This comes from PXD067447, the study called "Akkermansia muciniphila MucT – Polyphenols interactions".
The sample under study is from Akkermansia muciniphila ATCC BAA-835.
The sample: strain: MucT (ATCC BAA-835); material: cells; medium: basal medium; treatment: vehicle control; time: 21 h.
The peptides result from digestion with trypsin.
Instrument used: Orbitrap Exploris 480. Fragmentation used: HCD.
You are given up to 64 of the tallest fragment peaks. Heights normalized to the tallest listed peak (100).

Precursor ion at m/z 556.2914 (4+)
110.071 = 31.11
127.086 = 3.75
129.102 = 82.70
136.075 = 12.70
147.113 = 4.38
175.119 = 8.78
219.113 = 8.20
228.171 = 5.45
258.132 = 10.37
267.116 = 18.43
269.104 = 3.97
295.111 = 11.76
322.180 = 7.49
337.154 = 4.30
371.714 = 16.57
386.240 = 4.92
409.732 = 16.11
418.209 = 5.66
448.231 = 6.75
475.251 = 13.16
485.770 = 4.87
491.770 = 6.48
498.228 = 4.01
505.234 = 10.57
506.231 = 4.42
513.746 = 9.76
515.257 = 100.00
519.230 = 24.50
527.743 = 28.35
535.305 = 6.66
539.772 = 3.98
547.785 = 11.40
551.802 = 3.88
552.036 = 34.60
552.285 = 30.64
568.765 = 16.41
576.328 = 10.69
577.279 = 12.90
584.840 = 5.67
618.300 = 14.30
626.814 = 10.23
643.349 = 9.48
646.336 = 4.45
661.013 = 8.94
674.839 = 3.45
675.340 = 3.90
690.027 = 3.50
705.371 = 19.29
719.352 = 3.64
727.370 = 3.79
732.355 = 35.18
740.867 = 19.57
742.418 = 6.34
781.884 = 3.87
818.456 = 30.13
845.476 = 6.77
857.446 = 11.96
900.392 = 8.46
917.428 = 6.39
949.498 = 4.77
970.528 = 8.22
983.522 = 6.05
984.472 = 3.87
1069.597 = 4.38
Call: [+26.0157]-QSGGRGQYGHVVIDVKPNER
P(correct): 70%
Could also be: none
Neutral mass: 2221.136 Da
Ion assignments:
110.071 = 31.11 "H immonium"
127.086 = 3.75 "a1"
129.102 = 82.70 "n/a"
136.075 = 12.70 "Y immonium"
147.113 = 4.38 "n/a"
175.119 = 8.78 "y1"
219.113 = 8.20 "n/a"
228.171 = 5.45 "VK internal"
258.132 = 10.37 "y4 2+"
267.116 = 18.43 "n/a"
269.104 = 3.97 "n/a"
295.111 = 11.76 "n/a"
322.180 = 7.49 "y5 2+"
337.154 = 4.30 "n/a"
371.714 = 16.57 "y6 2+"
386.240 = 4.92 "n/a"
409.732 = 16.11 "n/a"
418.209 = 5.66 "y3"
448.231 = 6.75 "n/a"
475.251 = 13.16 "n/a"
485.770 = 4.87 "y8 2+"
491.770 = 6.48 "n/a"
498.228 = 4.01 "y4-NH3"
505.234 = 10.57 "n/a"
506.231 = 4.42 "n/a"
513.746 = 9.76 "n/a"
515.257 = 100.00 "y4"
519.230 = 24.50 "b10-NH3 2+"
527.743 = 28.35 "b10 2+"
535.305 = 6.66 "y9 2+"
539.772 = 3.98 "n/a"
547.785 = 11.40 "n/a"
551.802 = 3.88 "n/a"
552.036 = 34.60 "parent-NH3 4+"
552.285 = 30.64 "parent-NH3 4+ isotope"
568.765 = 16.41 "b11-NH3 2+"
576.328 = 10.69 "y10-NH3 2+"
577.279 = 12.90 "b11 2+"
584.840 = 5.67 "y10 2+"
618.300 = 14.30 "b12-NH3 2+"
626.814 = 10.23 "b12 2+"
643.349 = 9.48 "y5"
646.336 = 4.45 "n/a"
661.013 = 8.94 "y18 3+"
674.839 = 3.45 "b13-NH3 2+"
675.340 = 3.90 "b13-NH3 2+ isotope"
690.027 = 3.50 "y19 3+"
705.371 = 19.29 "n/a"
719.352 = 3.64 "n/a"
727.370 = 3.79 "n/a"
732.355 = 35.18 "b14-NH3 2+"
740.867 = 19.57 "b14 2+"
742.418 = 6.34 "y6"
781.884 = 3.87 "b15-NH3 2+"
818.456 = 30.13 "n/a"
845.476 = 6.77 "n/a"
857.446 = 11.96 "y7"
900.392 = 8.46 "b9-NH3"
917.428 = 6.39 "b9"
949.498 = 4.77 "n/a"
970.528 = 8.22 "y8"
983.522 = 6.05 "n/a"
984.472 = 3.87 "n/a"
1069.597 = 4.38 "y9"